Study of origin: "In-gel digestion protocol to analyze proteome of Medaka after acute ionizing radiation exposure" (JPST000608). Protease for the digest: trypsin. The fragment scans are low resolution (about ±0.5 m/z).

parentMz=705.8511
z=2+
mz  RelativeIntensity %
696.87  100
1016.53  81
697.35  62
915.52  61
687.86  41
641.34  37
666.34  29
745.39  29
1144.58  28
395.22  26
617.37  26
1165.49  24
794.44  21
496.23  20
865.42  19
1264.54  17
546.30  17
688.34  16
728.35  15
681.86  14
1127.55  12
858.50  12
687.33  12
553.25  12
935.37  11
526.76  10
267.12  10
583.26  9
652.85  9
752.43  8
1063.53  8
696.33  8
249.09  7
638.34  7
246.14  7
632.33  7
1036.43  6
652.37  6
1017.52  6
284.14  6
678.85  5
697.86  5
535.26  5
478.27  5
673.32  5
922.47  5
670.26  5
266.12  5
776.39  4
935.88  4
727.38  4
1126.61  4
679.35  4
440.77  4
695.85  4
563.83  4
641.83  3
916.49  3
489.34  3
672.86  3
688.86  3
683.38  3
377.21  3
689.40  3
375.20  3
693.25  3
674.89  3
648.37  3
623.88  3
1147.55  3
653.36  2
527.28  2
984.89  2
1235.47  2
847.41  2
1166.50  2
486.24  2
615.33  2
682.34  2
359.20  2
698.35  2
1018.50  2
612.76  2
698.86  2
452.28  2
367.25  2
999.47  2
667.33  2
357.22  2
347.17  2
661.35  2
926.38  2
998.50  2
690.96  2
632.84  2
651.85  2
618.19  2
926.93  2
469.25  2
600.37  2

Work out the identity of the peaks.
246.14 (y(2)) | 375.20 (y(3)) | 489.34 (y(4)) | 546.30 (y(5)) | 617.37 (y(6)) | 745.39 (y(7)) | 858.50 (y(8)) | 915.52 (y(9)) | 1016.53 (y(10)) | 1144.58 (y(11)) | 641.34 (y(12)^2+) | 267.12 (b(2)) | 395.22 (b(3)) | 496.23 (b(4)) | 553.25 (b(5)) | 666.34 (b(6)) | 794.44 (b(7)) | 865.42 (b(8)) | 922.47 (b(9)) | 1036.43 (b(10)) | 1165.49 (b(11)) | 583.26 (b(11)^2+) | 1264.54 (b(12)) | 357.22 (y(3)-H2O) | 727.38 (y(7)-H2O) | 728.35 (y(7)-NH3) | 998.50 (y(10)-H2O) | 1126.61 (y(11)-H2O) | 1127.55 (y(11)-NH3) | 249.09 (b(2)-H2O) | 377.21 (b(3)-H2O) | 478.27 (b(4)-H2O) | 535.26 (b(5)-H2O) | 648.37 (b(6)-H2O) | 776.39 (b(7)-H2O) | 847.41 (b(8)-H2O) | 1147.55 (b(11)-H2O) | 367.25 (a(3)) | 638.34 (a(6)) | 696.87 (precursor-H2O^2+) | 618.19 (y(6) 13C) | 667.33 (b(6) 13C) | 916.49 (y(9) 13C) | 1017.52 (y(10) 13C) | 1166.50 (b(11) 13C)

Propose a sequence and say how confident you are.
[Acetyl]-SHQTGIQAGNEVK
Confidence: 99%
Not ruled out: n/a

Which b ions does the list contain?
b2, b3, b4, b5, b6, b7, b8, b9, b10, b11 and b12.

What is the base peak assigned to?
What appears at m/z 696.87 is precursor-H2O^2+, namely the whole peptide after loss of water.

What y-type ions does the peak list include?
y2, y3, y4, y5, y6, y7, y8, y9, y10, y11 and y12.